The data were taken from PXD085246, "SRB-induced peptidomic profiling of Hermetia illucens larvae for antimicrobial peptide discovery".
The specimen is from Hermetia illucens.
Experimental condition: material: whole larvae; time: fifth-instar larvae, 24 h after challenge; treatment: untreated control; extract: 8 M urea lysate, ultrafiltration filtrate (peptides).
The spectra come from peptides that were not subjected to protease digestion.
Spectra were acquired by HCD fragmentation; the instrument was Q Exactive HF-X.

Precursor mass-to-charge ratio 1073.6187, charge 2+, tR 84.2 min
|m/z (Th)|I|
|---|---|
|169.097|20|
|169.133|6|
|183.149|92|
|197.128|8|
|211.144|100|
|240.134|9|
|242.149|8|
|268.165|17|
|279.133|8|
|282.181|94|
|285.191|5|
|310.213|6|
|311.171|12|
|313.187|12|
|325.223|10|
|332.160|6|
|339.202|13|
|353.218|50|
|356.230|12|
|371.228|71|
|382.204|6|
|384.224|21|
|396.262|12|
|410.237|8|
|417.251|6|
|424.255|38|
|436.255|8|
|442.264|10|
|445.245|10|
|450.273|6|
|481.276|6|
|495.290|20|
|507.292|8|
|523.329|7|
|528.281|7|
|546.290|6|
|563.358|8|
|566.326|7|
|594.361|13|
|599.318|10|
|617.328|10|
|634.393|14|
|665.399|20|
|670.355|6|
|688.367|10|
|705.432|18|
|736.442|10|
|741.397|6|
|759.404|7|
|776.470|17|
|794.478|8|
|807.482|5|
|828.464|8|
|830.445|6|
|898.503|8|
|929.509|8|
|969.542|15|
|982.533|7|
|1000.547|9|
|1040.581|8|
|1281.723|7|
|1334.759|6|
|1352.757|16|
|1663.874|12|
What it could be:
  GLAAAPLAYTAPLAAPLAAAPIAA (high)
Formula: C101H164N24O27
Theoretical neutral mass: 2145.2198 Da
Precursor error: +1.4 ppm
Share of listed intensity explained: 48%
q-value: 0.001
Species: Hermetia illucens
Stretches of unproven order: G1-A3, P12-A14, P16-A19, P21-A24
Identified fragments: 371.228 is y4, 442.264 is y5, 794.478 is y9, 242.149 is b3, 313.187 is b4, 384.224 is b5, 481.276 is b6, 594.361 is b7, 665.399 is b8, 828.464 is b9, 929.509 is b10, 1000.547 is b11, 1281.723 is b14, 1352.757 is b15, 353.218 is y4-H2O, 982.533 is b11-H2O, 1334.759 is b15-H2O, 285.191 is a4, 356.230 is a5, 240.134 is int AAP, 282.181 is int APL, 311.171 is int AAAP, 424.255 is int PLAAA, 445.245 is int PLAY, 450.273 is int PLAAP, 546.290 is int PLAYT, 563.358 is int PLAAPL, 617.328 is int PLAYTA